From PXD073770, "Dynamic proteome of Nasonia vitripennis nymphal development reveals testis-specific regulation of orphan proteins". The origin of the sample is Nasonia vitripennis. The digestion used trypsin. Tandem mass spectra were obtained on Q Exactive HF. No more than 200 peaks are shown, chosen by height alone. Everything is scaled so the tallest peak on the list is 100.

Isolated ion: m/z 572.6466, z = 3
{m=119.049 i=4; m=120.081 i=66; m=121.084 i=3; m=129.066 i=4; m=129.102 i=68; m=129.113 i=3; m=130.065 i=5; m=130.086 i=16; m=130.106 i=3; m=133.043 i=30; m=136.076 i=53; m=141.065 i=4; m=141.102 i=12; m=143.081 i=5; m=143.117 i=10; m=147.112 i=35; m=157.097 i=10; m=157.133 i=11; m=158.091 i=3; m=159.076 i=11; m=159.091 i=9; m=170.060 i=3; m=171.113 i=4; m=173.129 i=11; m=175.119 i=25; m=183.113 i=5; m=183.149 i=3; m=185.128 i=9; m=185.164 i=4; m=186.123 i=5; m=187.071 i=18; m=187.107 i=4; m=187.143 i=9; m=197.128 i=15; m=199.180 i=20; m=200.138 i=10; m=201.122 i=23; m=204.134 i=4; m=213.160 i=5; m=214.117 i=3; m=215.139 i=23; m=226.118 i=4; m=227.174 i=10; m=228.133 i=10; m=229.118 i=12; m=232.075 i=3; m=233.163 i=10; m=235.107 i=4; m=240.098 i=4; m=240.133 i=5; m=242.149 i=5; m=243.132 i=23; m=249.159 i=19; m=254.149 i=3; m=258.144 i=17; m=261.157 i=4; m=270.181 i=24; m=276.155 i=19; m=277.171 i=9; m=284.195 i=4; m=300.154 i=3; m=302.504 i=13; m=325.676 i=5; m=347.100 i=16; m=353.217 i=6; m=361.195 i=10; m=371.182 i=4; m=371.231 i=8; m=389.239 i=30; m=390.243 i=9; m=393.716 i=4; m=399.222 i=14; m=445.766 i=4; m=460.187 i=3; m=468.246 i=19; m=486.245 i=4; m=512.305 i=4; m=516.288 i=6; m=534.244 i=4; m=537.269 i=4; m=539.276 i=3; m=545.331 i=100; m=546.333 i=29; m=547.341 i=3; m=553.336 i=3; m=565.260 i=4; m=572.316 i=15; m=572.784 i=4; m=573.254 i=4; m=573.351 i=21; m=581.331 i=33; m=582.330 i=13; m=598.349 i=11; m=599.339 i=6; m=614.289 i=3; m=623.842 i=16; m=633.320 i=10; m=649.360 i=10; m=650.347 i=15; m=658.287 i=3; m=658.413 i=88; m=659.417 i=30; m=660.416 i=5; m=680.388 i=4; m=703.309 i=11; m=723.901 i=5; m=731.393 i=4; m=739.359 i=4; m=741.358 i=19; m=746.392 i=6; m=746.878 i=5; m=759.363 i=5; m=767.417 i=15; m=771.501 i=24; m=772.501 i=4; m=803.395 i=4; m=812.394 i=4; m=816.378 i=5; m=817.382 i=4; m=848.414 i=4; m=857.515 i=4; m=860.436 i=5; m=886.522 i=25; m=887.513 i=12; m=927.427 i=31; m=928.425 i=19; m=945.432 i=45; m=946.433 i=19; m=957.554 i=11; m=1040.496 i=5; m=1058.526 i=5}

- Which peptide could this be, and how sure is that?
  ELKDIC(cam)ADILGVLEK
Est. probability: 0.99

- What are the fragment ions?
  147.112 y1, 276.155 y2, 389.239 y3, 545.331 y5, 658.413 y6, 771.501 y7, 886.522 y8, 957.554 y9, 243.132 b2, 371.231 b3, 599.339 b5, 759.363 b6, 945.432 b8, 1058.526 b9, 129.102 y1-H2O, 130.086 y1-NH3, 258.144 y2-H2O, 353.217 b3-H2O, 468.246 b4-H2O, 581.331 b5-H2O, 741.358 b6-H2O, 371.182 b6-H2O(2+), 812.394 b7-H2O, 927.427 b8-H2O, 1040.496 b9-H2O, 215.139 a2, 143.117 int(LG-CO), 157.097 int(GV), 159.076 int(AD-CO), 171.113 int(LG), 185.164 int(VL-CO), 187.071 int(AD), 199.180 int(IL-CO), 201.122 int(DI-CO), 213.160 int(VL), 227.174 int(IL), 229.118 int(DI), 232.075 int(C(cam)A), 270.181 int(LGV), 284.195 int(ILG), 300.154 int(ADI), 347.100 int(C(cam)AD), 399.222 int(DILG), 460.187 int(DIC(cam)A), 133.043 Imm-C(cam), 390.243 y3 13C, 546.333 y5 13C, 547.341 y5 13C2, 582.330 b5-H2O 13C, 659.417 y6 13C, 660.416 y6 13C2, 772.501 y7 13C, 928.425 b8-H2O 13C, 946.433 b8 13C

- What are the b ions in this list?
  b2, b3, b5, b6, b8 and b9.

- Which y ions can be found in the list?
  y1, y2, y3, y5, y6, y7, y8 and y9.

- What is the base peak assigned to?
  m/z: 545.331 | Ion: y5 | Description: the last 5 residues (GVLEK), charge 1+